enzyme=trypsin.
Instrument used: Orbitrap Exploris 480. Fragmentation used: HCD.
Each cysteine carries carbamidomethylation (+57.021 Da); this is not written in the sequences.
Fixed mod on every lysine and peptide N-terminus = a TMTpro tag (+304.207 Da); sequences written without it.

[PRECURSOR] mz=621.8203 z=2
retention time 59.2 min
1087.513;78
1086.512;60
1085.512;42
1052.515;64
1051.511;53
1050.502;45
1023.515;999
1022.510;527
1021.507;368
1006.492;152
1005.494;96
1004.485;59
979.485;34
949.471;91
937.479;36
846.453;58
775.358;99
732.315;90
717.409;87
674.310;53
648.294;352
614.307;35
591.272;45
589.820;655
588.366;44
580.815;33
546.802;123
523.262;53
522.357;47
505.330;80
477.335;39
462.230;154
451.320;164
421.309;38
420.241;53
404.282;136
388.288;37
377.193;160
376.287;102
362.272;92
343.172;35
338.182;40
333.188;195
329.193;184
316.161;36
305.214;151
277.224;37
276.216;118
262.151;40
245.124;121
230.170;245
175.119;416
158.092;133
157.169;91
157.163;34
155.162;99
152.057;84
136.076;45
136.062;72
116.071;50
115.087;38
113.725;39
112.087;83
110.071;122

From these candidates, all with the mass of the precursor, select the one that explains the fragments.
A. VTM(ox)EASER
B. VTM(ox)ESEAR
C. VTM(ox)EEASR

VTM(ox)EEASR, labeled C. Per candidate, the matched b and y ions number 5 for A, 5 for B and 7 for C.

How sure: 0.99
Fragment ions:
175.119 y_1
262.151 y_2
333.188 y_3
462.230 y_4
591.272 y_5
404.282 b_1
505.330 b_2
158.092 y_1-NH3
245.124 y_2-NH3
316.161 y_3-NH3
674.310 y_6-CH4SO
775.358 y_7-CH4SO
588.366 b_3-CH4SO
717.409 b_4-CH4SO
846.453 b_5-CH4SO
1050.502 b_7-H2O
376.287 a_1
477.335 a_2
589.820 p-CH4SO 2+
112.087 imm. R-NH3
305.214 whole tag
1051.511 b_7-H2O M+1
1052.515 b_7-H2O M+2